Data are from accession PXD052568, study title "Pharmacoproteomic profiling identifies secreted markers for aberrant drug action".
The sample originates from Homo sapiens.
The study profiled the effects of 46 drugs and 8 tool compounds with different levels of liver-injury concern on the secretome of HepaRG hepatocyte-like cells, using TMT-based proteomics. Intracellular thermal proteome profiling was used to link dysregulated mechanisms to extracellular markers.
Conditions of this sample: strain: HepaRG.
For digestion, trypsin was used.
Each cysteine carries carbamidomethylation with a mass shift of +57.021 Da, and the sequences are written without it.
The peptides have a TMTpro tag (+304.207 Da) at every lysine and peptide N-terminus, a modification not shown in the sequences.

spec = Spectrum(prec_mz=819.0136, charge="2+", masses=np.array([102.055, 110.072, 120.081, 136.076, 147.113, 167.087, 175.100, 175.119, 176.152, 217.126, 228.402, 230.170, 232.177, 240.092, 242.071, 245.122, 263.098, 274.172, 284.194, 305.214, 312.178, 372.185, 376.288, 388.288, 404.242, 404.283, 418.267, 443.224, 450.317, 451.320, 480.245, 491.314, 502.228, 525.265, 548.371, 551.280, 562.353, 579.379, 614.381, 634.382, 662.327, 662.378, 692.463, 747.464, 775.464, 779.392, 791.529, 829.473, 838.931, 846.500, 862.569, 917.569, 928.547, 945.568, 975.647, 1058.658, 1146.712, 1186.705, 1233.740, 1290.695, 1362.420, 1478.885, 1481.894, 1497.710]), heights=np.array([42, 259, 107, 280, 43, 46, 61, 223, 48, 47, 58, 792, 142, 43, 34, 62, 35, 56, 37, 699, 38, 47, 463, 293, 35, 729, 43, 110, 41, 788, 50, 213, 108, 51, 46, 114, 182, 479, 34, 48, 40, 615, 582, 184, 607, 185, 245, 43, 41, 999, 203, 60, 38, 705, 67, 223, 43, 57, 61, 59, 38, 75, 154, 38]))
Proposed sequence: VSGNLAVIQK
ID confidence: very high
Modified residues: only the fixed ones | Elemental formula: C61[13C]14H131N15[15N]4O20 | Theoretical neutral mass: 1636.0169 Da | Protein: Rho GTPase-activating protein 12 (ARHGAP12, Q8IWW6) | Protein positions: 693-702 | Organism: Homo sapiens | Precursor neutral mass: 1636.013 Da | Order not shown by the fragments: G3-N4
Annotated peaks:
* 846.500 = b6
* 451.320 = y1
* 404.283 = b1
* 945.568 = b7
* 305.214 = cleaved tag
* 662.378 = b4
* 775.464 = b5
* 692.463 = y3
* 579.379 = y2
* 376.288 = a1
* 791.529 = y4
* 1058.658 = b8
* 491.314 = b2
* 862.569 = y5
* 747.464 = a5
* 562.353 = y2-NH3
* 975.647 = y6
* 1233.740 = y9
* 917.569 = a7
* 1186.705 = b9
* 634.382 = a4
* 372.185 = internal-SGNL
* 829.473 = b6-NH3
* 1146.712 = y8
* 928.547 = b7-NH3